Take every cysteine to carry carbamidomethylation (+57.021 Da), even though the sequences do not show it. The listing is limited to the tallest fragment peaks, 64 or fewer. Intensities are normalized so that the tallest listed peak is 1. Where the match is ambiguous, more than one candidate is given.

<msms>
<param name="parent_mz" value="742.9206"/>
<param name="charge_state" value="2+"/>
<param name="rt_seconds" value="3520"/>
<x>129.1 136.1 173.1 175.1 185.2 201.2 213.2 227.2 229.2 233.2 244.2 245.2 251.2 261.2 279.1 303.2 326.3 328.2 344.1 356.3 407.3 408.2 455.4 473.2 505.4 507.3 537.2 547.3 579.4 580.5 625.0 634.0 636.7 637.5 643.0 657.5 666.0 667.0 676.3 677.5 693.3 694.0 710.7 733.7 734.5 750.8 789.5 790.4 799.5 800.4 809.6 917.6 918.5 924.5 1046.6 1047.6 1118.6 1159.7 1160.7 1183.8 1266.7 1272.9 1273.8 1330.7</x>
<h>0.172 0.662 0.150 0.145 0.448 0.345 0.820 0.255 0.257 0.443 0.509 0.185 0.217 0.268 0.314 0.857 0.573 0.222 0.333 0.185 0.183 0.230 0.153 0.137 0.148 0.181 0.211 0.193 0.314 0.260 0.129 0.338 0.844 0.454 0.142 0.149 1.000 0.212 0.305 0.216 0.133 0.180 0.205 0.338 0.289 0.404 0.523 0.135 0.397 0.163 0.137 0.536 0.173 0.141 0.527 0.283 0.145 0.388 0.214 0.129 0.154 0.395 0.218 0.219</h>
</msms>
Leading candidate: VILLEKLEEDQR [0.99]
PTMs: none; Chemical formula: C65H113N17O22; Calculated mass: 1483.8246 Da; Precursor error: +1.4 ppm; Intensity explained: 37%; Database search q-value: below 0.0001; From protein: Mitochondria-associated granulocyte macrophage CSF signaling molecule, putative (TGME49_249910, A0A125YFU2); Location: 113-124; Protein's organism: Toxoplasma gondii; Order taken from the database: V1-I2, E9-D10
Matched peaks: 303.2 -> y2; 213.2 -> b2; 326.3 -> b3; 917.6 -> y7; 1046.6 -> y8; 789.5 -> y6; 185.2 -> a2; 1272.9 -> y10; 1159.7 -> y9; 733.7 -> precursor-H2O 2+; 676.3 -> y5; 1047.6 -> y8 isotope; 1273.8 -> y10 isotope; 1160.7 -> y9 isotope; 547.3 -> y4; 918.5 -> y7 isotope; 175.1 -> y1; 809.6 -> b7; 790.4 -> y6 isotope

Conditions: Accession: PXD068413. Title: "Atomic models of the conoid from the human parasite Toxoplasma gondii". The biological source of the sample is Toxoplasma gondii. Digestion protease: trypsin. Acquired on Orbitrap Eclipse. Fragment m/z values are accurate only to about 0.5.